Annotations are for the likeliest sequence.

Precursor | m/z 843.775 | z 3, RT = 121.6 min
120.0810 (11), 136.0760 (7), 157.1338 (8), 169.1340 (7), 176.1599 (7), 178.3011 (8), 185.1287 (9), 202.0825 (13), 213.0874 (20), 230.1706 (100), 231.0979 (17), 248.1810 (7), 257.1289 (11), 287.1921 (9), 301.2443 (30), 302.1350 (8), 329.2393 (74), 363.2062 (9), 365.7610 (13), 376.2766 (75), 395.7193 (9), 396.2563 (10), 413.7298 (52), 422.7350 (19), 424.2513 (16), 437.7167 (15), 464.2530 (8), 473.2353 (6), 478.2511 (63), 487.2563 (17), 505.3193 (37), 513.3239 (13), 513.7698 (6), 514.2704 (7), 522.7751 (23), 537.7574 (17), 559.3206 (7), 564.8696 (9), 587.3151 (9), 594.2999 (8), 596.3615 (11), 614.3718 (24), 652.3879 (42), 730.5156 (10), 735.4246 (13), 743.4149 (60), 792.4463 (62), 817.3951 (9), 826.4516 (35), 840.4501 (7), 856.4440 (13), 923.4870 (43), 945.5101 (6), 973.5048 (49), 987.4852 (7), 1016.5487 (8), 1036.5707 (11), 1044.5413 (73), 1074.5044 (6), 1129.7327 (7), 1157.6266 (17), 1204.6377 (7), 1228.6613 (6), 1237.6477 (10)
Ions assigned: 230.17 [whole tag], 376.28 [y1], 329.24 [b1], 1044.54 [b8], 792.45 [y5-CH4SO], 743.41 [b5], 973.50 [b7], 923.49 [y6-CH4SO], 652.39 [y3], 505.32 [y2], 826.45 [b6-H2O], 301.24 [a1], 614.37 [b4], 213.09 [internal TE-H2O], 1157.63 [b9], 231.10 [internal TE], 735.42 [y4-CH4SO], 513.32 [b3], 202.08 [internal SN], 856.44 [y5], 1036.57 [y7-CH4SO], 596.36 [b4-H2O], 120.08 [Imm-F], 1237.65 [y9-CH4SO], 185.13 [internal AL], 157.13 [internal AL-CO], 1016.55 [a8], 302.14 [internal TEA], 987.49 [y6], 1228.66 [b10], 945.51 [a7]
Call: (+229.16)-VPSTETEALASNLMGM(+15.99)FEK(+229.16) 0.70; or (+229.16)-VPSTETEALASNLM(+15.99)GMFEK(+229.16) 0.30
Same sequence; the site is what is uncertain.

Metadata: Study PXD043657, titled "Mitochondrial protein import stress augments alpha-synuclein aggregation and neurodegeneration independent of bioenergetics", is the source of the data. The origin of the sample is Mus musculus. Recorded for this sample: material: spinal cord, Triton X-100 insoluble fraction; extract: 0.5% Triton X-100 insoluble fraction. enzyme=trypsin. Instrument | Orbitrap Fusion Lumos.